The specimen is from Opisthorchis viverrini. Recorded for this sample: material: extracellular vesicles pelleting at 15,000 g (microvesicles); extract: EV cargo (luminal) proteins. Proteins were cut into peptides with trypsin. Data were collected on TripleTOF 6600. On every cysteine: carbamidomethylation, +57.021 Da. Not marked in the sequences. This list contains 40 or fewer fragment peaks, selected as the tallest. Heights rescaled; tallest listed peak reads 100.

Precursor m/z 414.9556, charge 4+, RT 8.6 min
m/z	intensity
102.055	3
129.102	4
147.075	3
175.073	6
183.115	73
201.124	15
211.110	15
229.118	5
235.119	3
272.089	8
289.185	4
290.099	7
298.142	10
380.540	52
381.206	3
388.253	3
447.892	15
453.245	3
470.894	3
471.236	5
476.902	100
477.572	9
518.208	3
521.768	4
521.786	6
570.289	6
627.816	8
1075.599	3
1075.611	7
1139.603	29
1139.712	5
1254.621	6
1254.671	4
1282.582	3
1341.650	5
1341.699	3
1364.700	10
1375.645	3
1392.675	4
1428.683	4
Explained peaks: a1 102.055, y1-H2O 129.102, internal-SS-CO 147.075, internal-SS 175.073, a2 201.124, b2-H2O 211.110, b2 229.118, internal-PH 235.119, internal-SSD-H2O 272.089, y3 289.185, internal-SSD 290.099, b3-H2O 298.142, y10+++ 380.540, y4 388.253, y12+++ 447.892, y8++ 453.245, y13+++ 476.902, b5 518.208, y9++ 521.768, y11++ 627.816, y10-CH4SO 1075.599, y10 1139.603, y11 1254.621, y12 1341.650, y13 1428.683
Sequence: EVSSDPHKM(ox)NQVAAK
Reliability: almost certain, 99%
Molecular formula: C68H113N21O25S
Error: -0.3 ppm
Intensity explained: 69%
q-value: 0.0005
Observed mass: 1655.793 Da